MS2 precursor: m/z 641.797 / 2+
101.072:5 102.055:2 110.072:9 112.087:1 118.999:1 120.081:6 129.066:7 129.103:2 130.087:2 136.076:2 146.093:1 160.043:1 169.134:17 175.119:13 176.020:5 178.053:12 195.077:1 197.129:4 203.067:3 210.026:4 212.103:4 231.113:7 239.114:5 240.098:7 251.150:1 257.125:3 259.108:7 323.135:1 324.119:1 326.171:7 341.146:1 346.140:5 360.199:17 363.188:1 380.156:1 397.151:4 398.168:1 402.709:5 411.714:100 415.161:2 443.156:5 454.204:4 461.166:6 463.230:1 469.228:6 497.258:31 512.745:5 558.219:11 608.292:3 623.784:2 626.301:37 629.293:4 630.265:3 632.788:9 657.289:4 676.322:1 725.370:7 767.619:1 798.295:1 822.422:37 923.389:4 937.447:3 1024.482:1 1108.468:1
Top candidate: (pyro)-QFSDPVEHGQR
Est. probability: 0.99
Modified residues: cyclisation to pyroglutamate on the N-terminus | Elemental formula: C55H79N17O19 | Share of listed intensity explained: 82% | Protein's organism: Homo sapiens | Precursor neutral mass: 1281.579 Da
Fragment assignments:
Q immonium 101.072
E immonium 102.055
H immonium 110.072
R-NH3 immonium 112.087
F immonium 120.081
int PV-CO 169.134
y1 175.119
int PV 197.129
int SD 203.067
a2 231.113
b2 259.108
int PVE 326.171
b3 346.140
y3 360.199
y6^2 363.188
y7-H2O^2 402.709
y7^2 411.714
b4-H2O 443.156
b4 461.166
int PVEH 463.230
y8^2 469.228
y4 497.258
y9^2 512.745
b5 558.219
y5-H2O 608.292
y5 626.301
a6 629.293
p-H2O^2 632.788
b6 657.289
y6 725.370
y7 822.422
b8 923.389
y8 937.447
y9 1024.482
b10 1108.468

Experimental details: Origin (species): Homo sapiens. The sample: strain: U2OS; material: cells; method: Q Exactive HF; fraction: F1. Protease used: trypsin. Which fragmentation method? HCD.